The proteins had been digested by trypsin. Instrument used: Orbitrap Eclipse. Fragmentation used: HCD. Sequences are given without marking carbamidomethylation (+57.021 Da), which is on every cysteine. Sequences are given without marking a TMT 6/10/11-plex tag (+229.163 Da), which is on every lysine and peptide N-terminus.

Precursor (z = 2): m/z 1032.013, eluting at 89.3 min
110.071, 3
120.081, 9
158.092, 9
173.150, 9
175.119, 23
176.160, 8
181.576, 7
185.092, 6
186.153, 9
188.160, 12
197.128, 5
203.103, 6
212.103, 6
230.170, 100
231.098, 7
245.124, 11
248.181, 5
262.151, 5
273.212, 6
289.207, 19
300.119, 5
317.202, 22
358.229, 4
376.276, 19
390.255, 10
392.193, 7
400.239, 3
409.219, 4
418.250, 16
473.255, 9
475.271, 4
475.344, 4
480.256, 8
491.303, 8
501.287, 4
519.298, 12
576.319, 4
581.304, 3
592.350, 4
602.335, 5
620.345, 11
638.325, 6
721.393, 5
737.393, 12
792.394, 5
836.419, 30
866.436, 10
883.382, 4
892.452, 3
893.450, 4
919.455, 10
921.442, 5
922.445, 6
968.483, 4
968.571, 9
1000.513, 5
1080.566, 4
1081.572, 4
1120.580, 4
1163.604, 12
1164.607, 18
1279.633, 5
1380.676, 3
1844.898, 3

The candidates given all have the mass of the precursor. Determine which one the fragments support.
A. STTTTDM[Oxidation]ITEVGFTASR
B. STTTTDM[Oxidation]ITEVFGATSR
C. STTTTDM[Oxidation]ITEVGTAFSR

C (STTTTDM[Oxidation]ITEVGTAFSR). A count of matched b and y ions gives 13 for A, 12 for B and 15 for C.

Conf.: confident, 99%
Explained peaks:
ion	m/z
imm F	120.08
y1-NH3	158.09
y1	175.12
int. TT-H2O	185.09
int. TT	203.10
intact tag	230.17
int. TE	231.10
y2-NH3	245.12
y2	262.15
a1	289.21
b1	317.20
a2	390.26
y3-NH3	392.19
b2-H2O	400.24
y3	409.22
b2	418.25
y4	480.26
a3	491.30
b3-H2O	501.29
b3	519.30
y5	581.30
a4	592.35
b4-H2O	602.34
b4	620.35
y6	638.33
b5	721.39
y7	737.39
b6	836.42
y8	866.44
b7-CH4SO	919.46
y10	1080.57
y10 M+1	1081.57
y11-CH4SO	1163.60